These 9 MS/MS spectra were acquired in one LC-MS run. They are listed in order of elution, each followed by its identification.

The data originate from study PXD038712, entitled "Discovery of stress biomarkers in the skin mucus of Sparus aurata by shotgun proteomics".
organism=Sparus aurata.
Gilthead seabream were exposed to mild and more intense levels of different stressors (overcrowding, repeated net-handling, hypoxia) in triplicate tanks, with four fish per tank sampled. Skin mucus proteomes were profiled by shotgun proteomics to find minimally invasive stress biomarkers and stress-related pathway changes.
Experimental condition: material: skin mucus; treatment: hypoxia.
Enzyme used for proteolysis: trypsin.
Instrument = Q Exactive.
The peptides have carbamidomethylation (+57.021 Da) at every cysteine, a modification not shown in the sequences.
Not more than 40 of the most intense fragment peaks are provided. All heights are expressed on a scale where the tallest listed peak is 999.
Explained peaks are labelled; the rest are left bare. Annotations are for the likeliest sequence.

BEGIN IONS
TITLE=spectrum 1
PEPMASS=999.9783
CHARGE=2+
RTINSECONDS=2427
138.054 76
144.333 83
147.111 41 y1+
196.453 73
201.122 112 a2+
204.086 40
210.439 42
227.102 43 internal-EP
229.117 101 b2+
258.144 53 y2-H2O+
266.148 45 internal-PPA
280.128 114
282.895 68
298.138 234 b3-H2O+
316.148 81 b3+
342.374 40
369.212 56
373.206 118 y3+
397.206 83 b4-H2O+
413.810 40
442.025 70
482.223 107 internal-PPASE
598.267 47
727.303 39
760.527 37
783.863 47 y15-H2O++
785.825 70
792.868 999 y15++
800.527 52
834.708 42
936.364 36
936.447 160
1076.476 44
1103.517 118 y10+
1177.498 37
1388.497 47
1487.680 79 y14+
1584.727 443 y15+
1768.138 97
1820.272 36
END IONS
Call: EVSVPPASEPSSQETTPEK
Confidence in the match: 90%
Next best: none in contention
Mods: none

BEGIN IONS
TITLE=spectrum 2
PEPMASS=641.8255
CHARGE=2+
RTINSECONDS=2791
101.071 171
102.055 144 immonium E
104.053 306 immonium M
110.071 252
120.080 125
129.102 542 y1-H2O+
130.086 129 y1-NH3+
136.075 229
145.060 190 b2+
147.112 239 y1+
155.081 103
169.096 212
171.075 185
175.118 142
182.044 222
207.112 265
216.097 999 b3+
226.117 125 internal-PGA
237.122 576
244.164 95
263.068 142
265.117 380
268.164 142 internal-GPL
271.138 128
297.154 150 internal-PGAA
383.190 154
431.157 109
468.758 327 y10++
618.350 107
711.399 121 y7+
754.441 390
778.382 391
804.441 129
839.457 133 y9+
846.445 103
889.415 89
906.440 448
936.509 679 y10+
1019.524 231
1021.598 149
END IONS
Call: SGAMPGAAPGPLEK
Confidence in the match: 90%
Next best: none in contention
Mods: none
Probably co-isolated: TYIQCTAAISR (2+, m/z 642.32): 175.118 (y1+) | 265.117 (b2+) | 618.350 (y6+) | 778.382 (y7+) | 906.440 (y8+) | 1019.524 (y9+)

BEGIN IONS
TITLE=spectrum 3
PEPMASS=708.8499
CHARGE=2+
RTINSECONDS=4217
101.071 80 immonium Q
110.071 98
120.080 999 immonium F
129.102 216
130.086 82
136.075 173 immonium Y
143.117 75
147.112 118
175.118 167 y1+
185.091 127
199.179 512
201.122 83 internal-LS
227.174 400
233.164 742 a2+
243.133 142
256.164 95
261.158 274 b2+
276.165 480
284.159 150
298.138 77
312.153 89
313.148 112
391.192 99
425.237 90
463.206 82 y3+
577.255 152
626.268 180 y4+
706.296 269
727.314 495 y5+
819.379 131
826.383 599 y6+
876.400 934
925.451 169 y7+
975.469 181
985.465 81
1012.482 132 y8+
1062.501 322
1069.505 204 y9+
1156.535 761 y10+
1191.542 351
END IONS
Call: FLSGSVVTYQCR
Confidence in the match: 99%
Next best: none in contention
Mods: only the fixed ones
Probably co-isolated: ILESVGIEADDTR (2+, m/z 709.36): 227.174 (b2+) | 276.165 (y2+) | 391.192 (y3+) | 577.255 (y5+) | 706.296 (y6+) | 819.379 (y7+) | 876.400 (y8+) | 975.469 (y9+) | 1062.501 (y10+) | 1191.542 (y11+)

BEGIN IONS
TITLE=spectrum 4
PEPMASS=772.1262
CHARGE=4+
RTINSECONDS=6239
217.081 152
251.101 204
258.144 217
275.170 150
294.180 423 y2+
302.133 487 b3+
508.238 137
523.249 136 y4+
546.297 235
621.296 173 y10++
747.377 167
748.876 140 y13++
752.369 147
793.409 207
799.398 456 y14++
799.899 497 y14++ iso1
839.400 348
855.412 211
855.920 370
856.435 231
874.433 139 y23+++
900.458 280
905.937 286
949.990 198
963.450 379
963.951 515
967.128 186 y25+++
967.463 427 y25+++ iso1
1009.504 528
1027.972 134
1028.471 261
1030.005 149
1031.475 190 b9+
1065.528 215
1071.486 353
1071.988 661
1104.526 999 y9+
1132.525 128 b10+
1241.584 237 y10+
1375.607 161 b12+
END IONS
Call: SVDYPRDPTTNEITAAIHPQLQDNDFK
Confidence in the match: 90%
Next best: none in contention
Mods: none

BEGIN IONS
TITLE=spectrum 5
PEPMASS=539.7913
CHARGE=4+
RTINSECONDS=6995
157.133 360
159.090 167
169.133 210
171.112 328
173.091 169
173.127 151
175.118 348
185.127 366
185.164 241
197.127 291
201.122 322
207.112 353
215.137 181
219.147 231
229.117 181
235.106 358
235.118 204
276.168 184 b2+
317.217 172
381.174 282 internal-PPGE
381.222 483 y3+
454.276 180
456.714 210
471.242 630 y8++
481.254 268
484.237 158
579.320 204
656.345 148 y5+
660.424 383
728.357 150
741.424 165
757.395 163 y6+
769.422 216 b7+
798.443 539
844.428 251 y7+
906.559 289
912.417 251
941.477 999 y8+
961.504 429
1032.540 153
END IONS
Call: FKLPPGEYAIVPSTFQPHK
Confidence in the match: 90%
Next best: none in contention
Mods: none
Probably co-isolated: KHEALMSDLTAYGSSIHGLK (4+, m/z 540.28): 317.217 (y3+) | 454.276 (y4+) | 579.320 (b5+) | 741.424 (y7+) | 798.443 (y8+) | 912.417 (b8+) | 961.504 (y9+) | 1032.540 (y10+)

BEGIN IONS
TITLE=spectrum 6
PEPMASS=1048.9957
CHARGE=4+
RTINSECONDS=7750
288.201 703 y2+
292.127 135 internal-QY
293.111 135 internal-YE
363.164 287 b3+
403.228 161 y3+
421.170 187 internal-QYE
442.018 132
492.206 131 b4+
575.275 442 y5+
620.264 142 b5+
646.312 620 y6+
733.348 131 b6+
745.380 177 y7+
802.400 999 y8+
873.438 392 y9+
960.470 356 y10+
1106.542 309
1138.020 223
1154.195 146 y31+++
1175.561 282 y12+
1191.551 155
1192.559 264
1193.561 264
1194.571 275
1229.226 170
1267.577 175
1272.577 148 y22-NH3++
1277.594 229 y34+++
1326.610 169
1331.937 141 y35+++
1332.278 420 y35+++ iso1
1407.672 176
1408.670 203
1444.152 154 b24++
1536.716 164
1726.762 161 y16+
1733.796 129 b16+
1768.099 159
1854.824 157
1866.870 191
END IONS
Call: AQYEQIAANSRAEAETWYQQKYQEMQSSAGVAGDDLR
Confidence in the match: 90%
Next best: none in contention
Mods: none

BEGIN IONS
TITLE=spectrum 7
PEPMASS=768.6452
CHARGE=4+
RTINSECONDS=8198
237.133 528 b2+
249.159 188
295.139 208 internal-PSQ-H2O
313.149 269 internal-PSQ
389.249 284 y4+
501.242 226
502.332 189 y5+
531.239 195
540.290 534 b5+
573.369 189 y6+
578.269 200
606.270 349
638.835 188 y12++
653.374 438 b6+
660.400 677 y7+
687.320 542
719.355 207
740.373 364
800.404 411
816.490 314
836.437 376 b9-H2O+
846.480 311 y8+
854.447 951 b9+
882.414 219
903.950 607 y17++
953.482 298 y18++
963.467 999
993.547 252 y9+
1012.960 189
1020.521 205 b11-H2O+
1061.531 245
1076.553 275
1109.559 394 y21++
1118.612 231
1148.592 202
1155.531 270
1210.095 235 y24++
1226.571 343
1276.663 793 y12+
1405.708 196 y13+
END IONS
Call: HVVGFLGGSPSQVSEGKEPADFWSALGGKK
Confidence in the match: 90%
Next best: none in contention
Mods: none

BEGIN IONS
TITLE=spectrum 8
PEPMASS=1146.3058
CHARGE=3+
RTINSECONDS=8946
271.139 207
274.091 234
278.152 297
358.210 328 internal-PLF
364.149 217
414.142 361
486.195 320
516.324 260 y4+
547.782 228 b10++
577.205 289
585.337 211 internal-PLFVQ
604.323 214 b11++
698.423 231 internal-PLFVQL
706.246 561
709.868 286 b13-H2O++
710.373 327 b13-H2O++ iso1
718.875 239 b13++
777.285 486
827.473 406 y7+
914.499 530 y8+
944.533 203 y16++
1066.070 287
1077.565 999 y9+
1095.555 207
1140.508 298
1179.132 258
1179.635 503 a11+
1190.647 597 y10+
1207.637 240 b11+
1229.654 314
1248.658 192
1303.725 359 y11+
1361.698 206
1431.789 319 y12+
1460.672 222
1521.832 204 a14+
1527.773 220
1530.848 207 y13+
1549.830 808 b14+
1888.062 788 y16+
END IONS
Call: DPINRAEIANLQTIPLFVQLLYSPVDNVKR
Confidence in the match: 90%
Next best: none in contention
Mods: none

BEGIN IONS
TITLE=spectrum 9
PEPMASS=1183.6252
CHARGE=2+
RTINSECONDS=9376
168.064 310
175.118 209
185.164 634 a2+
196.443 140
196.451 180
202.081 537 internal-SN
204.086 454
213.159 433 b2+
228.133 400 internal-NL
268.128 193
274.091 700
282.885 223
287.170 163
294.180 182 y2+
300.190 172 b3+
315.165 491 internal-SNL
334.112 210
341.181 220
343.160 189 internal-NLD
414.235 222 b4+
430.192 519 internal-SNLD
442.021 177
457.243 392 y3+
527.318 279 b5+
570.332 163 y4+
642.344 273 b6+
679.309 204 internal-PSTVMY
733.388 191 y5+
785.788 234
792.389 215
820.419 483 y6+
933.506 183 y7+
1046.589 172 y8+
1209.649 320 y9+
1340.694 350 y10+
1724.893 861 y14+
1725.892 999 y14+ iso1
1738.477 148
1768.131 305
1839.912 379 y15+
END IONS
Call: LVSNLDPSTVMYLISYIYFK
Confidence in the match: 99%
Next best: none in contention
Mods: none